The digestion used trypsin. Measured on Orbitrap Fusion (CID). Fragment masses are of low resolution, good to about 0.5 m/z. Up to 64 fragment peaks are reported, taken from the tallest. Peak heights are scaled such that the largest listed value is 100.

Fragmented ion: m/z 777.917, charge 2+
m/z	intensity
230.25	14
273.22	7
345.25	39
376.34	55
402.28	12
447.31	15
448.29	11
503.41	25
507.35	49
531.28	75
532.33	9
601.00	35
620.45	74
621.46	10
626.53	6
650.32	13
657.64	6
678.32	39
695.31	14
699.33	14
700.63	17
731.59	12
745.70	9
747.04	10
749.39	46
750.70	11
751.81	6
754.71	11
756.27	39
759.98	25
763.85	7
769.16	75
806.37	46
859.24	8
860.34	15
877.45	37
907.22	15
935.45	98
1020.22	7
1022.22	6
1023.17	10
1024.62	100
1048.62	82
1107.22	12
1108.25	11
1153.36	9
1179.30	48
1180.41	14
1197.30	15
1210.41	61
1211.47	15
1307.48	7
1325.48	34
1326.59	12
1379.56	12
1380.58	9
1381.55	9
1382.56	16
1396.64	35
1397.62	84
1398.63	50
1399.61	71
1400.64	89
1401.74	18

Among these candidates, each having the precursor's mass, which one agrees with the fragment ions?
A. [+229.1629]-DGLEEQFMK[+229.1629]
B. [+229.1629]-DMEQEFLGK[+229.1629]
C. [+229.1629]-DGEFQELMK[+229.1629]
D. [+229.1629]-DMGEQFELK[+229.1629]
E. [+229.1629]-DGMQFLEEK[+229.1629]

Result: C, [+229.1629]-DGEFQELMK[+229.1629]. Ion types: b and y; matched: 8 for A, 4 for B, 16 for C, 6 for D and 9 for E.

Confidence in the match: 0.99
Annotation: 345.25 (b1), 376.34 (y1), 402.28 (b2), 503.41 (a3), 507.35 (y2), 531.28 (b3), 532.33 (b3 isotope), 620.45 (y3), 621.46 (y3 isotope), 650.32 (a4), 678.32 (b4), 749.39 (y4), 769.16 (precursor-18^2), 806.37 (b5), 877.45 (y5), 935.45 (b6), 1024.62 (y6), 1048.62 (b7)